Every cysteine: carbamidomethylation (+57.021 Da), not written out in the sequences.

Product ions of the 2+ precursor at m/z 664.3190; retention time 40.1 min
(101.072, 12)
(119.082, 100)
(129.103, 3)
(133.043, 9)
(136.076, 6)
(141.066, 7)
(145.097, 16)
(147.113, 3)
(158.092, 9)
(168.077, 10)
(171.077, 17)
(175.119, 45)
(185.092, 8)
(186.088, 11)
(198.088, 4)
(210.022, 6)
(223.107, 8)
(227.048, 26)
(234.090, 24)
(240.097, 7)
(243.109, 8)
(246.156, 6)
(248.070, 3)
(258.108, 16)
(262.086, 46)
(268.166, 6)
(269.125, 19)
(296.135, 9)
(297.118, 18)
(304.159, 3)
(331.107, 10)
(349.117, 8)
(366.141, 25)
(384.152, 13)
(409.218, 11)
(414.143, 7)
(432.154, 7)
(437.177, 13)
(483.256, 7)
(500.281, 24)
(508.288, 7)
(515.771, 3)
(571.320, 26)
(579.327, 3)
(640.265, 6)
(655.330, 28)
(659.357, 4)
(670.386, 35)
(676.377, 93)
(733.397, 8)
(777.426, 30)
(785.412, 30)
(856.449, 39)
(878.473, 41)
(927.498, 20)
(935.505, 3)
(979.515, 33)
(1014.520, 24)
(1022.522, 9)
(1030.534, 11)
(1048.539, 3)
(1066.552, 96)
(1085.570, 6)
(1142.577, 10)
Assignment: TCSTTTPAVYAR
Confidence: 0.99
Mods: only the fixed ones
Elemental formula: C55H90N16O20S
Calculated mass: 1326.6238 Da
Precursor error: -0.3 ppm
Backbone bonds with an ion: 10 of 11
Residues the ladder does not order: T1-C2
Matched peaks:
immonium C(cam): 133.043
immonium Y: 136.076
y1-NH3: 158.092
y1: 175.119
a2: 234.090
y2: 246.156
int(CS): 248.070
b2: 262.086
int(PAV): 268.166
b3-H2O: 331.107
b3: 349.117
y3: 409.218
b4-H2O: 432.154
y4: 508.288
y5: 579.327
y6-NH3: 659.357
y6: 676.377
y7: 777.426
y8: 878.473
y9: 979.515
y10-H2O: 1048.539
y10: 1066.552

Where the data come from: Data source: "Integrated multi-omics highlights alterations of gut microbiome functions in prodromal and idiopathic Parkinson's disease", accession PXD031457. The sample: organism: human gut metagenome; material: feces. Peptides were produced with trypsin as the protease. Analysis was carried out on Q Exactive HF.